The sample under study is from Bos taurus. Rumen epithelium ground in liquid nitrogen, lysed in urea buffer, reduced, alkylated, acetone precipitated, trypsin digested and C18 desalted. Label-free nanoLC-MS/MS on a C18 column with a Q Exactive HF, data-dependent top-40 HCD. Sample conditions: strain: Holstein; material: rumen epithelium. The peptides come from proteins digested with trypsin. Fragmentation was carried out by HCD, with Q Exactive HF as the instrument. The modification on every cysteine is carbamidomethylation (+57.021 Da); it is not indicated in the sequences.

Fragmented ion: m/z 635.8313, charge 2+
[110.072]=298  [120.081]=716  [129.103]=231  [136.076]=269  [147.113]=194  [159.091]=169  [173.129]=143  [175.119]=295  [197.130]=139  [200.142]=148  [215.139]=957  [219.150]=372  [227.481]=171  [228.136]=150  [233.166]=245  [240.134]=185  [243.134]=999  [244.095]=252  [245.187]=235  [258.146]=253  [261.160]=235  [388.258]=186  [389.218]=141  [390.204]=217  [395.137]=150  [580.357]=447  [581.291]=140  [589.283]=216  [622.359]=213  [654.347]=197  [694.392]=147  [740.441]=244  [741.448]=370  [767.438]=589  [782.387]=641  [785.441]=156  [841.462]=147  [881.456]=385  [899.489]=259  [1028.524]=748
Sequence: LEFVCSFLQK
Reliability: 99%
Modifications: only the fixed ones
Theoretical neutral mass: 1269.6427 Da
Error: +4.2 ppm
Share of listed intensity explained: 53%
Bonds covered: 6 of 9
Source protein: Nuclear mitotic apparatus protein 1 (NUMA1, A0ABI0P0E9)
Position in protein: 61-70
Protein's organism: Bos taurus
Order not shown by the fragments: L1-E2, S6-F7, L8-Q9
Interpreted peaks:
120.08	immonium F
129.10	y1-H2O+
147.11	y1+
215.14	a2+
233.17	internal FL-CO
243.13	b2+
258.15	y2-NH3+
261.16	internal FL
388.26	y3+
389.22	internal FLQ
390.20	b3+
395.14	internal CSF
622.36	y5+
782.39	y6+
881.46	y7+
1028.52	y8+